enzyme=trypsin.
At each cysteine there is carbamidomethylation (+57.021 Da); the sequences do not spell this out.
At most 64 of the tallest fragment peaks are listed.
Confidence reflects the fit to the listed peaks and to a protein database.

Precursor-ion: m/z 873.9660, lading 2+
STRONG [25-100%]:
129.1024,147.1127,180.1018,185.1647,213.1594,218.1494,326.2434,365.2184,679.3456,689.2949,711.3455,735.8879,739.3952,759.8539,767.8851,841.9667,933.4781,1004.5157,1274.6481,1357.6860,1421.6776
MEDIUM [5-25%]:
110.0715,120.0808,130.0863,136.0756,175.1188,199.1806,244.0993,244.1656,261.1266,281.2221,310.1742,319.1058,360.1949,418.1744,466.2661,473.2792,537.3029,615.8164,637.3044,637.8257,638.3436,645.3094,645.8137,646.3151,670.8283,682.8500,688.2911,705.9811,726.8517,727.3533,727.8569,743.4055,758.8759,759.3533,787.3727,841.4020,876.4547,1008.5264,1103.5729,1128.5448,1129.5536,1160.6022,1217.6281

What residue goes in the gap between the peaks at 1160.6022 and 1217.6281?
The spacing comes out at 57.0259. That corresponds to glycine (G), residue mass 57.0215.

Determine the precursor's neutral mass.
The neutral mass is 1745.917 Da, from (m/z − 1.00728) × 2.

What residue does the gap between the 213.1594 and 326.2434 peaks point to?
Peak-to-peak difference 113.0840; matches leucine or isoleucine (L/I), residue mass 113.0841.

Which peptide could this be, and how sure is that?
LVIM(+15.99)GGGVAGHTTATFAK
Confidence: 0.99

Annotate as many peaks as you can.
[(147.11, "y1+"), (218.15, "y2+"), (365.22, "y3+"), (466.27, "y4+"), (537.30, "y5+"), (638.34, "y6+"), (739.40, "y7+"), (876.45, "y8+"), (933.48, "y9+"), (1004.52, "y10+"), (1103.57, "y11+"), (1160.60, "y12+"), (1217.63, "y13+"), (1274.65, "y14+"), (637.83, "y14++"), (1421.68, "y15+"), (711.35, "y15++"), (767.89, "y16++"), (213.16, "b2+"), (326.24, "b3+"), (473.28, "b4+"), (743.41, "b8+"), (1008.53, "b11+"), (129.10, "y1-H2O+"), (130.09, "y1-NH3+"), (1357.69, "y15-CH4SO+"), (679.35, "y15-CH4SO++"), (735.89, "y16-CH4SO++"), (758.88, "y16-H2O++"), (682.85, "b15-H2O++"), (185.16, "a2+"), (841.97, "parent-CH4SO++"), (261.13, "int(IM(+15.99))"), (319.11, "int(M(+15.99)GGG)"), (360.19, "int(VIM(+15.99))"), (110.07, "Imm-H"), (120.08, "Imm-F")]

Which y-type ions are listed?
y1, y2, y3, y4, y5, y6, y7, y8, y9, y10, y11, y12, y13, y14, y15 and y16.